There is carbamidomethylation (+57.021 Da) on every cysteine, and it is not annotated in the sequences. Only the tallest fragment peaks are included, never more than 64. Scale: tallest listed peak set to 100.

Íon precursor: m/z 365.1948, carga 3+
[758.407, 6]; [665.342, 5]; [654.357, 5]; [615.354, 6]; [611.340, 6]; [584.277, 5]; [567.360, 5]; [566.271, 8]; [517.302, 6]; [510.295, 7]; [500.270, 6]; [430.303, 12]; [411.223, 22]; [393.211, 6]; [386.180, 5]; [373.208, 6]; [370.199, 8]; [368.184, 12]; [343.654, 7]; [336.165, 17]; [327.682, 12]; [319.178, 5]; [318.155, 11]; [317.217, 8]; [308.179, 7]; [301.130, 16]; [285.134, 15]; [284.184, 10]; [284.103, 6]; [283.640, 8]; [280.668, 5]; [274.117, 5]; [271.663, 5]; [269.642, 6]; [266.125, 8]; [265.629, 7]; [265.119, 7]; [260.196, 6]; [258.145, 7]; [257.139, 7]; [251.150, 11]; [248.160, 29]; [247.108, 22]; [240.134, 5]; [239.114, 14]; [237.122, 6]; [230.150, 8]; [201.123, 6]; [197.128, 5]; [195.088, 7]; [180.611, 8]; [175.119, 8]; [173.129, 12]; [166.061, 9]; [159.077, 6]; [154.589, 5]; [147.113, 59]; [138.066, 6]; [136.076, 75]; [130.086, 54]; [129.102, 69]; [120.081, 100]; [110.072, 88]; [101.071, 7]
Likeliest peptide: PTHFTVYTK, probability 99%
Modifications: none
Chemical formula: C52H76N12O14
Monoisotopic mass: 1092.5604 Da
Precursor mass error: +2.0 ppm
Share of listed intensity explained: 72%
Backbone bonds with an ion: 6 of 8
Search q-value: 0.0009
Source protein: Filamin-B (FLNB, O75369)
Location: 865-873
Species: Homo sapiens
Measured neutral mass: 1092.563 Da
Order not fixed by the main ion series: P1-H3
Assigned peaks:
  110.072 imm(H)
  120.081 imm(F)
  129.102 y1-H2O
  130.086 y1-NH3
  136.076 imm(Y)
  147.113 y1
  173.129 int TV-CO
  201.123 int TV
  230.150 y2-H2O
  237.122 int YT-CO
  239.114 int TH
  247.108 int YT-H2O
  248.160 y2
  257.139 int HF-CO
  265.119 int YT
  283.640 b5-H2O^2+
  285.134 int HF
  318.155 b3-H2O
  336.165 b3
  386.180 int THF
  393.211 y3-H2O
  411.223 y3
  510.295 y4
  566.271 b5-H2O
  584.277 b5
  611.340 y5
  665.342 b6-H2O
  758.407 y6

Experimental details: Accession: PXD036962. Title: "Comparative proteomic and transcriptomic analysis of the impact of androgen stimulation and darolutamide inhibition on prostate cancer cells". The sample analysed here came from Homo sapiens. Experimental condition: strain: VCaP; material: prostate cancer cell line. The digest was prepared with trypsin. These are HCD spectra acquired on Q Exactive Plus.